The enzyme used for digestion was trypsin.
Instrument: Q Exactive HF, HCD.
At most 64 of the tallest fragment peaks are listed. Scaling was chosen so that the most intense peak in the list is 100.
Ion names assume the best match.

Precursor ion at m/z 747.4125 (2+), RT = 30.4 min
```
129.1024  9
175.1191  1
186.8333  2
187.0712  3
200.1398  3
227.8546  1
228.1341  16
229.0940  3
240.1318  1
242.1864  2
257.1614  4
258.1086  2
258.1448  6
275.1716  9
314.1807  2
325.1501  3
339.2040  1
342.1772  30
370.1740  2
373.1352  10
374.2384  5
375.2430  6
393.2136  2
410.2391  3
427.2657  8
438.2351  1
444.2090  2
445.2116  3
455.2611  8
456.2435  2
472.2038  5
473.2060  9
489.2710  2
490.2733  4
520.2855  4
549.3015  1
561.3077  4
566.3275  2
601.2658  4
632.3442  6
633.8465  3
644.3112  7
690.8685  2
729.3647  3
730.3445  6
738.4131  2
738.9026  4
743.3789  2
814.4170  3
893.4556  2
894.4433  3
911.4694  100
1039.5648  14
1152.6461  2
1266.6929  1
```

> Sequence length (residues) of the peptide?
Length: 14 residues.

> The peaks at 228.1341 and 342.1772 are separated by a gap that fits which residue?
Between the peaks lies a gap of 114.0431, matching asparagine (N), for which the residue mass is 114.0429.

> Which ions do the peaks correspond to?
- 175.1191: y1 +R
- 644.3112: y6
- 743.3789: y7 +V
- 814.4170: y8 +A
- 911.4694: y9 +P
- 1039.5648: y10 +K
- 520.2855: y10^2+
- 1152.6461: y11 +L
- 1266.6929: y12 +N
- 633.8465: y12^2+
- 690.8685: y13^2+ +N
- 228.1341: b2 +LN
- 342.1772: b3 +N
- 455.2611: b4 +L
- 893.4556: y9-H2O
- 894.4433: y9-NH3
- 325.1501: b3-NH3
- 438.2351: b4-NH3
- 566.3275: b5-NH3
- 489.2710: b10-NH3^2+
- 200.1398: a2
- 314.1807: a3
- 427.2657: a4
- 738.4131: precursor-H2O^2+
- 738.9026: precursor-NH3^2+
- 229.0940: internal NN
- 242.1864: internal LK

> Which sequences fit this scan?
LNNLKPAVGSTHSR
Estimated confidence: 0.99
Runners-up: -

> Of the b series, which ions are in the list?
b2, b3 and b4.